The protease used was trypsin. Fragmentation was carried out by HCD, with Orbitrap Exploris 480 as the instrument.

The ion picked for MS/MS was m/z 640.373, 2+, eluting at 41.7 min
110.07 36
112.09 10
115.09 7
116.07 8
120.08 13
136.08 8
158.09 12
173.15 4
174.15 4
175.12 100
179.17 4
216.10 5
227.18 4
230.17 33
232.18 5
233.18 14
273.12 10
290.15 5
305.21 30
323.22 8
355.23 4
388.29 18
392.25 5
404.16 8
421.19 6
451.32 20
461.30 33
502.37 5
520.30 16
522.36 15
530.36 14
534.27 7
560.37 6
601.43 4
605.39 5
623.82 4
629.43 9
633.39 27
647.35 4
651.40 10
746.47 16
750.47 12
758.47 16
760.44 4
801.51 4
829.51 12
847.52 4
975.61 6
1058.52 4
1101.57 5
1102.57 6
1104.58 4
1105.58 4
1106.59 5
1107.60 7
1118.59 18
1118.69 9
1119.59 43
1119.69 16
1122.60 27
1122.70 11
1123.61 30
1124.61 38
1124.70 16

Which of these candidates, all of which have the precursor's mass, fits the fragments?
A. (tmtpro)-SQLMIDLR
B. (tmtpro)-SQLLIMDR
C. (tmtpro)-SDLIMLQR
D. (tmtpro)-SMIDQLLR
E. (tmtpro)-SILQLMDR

B

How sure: very strong, 99%
Fragment assignments: 112.09 R-NH3 immonium | 158.09 y1-NH3 | 175.12 y1 | 273.12 y2-NH3 | 290.15 y2 | 305.21 intact tag | 355.23 internal QLL | 392.25 b1 | 404.16 y3-NH3 | 421.19 y3 | 520.30 b2 | 534.27 y4 | 605.39 a3 | 633.39 b3 | 647.35 y5 | 746.47 b4 | 760.44 y6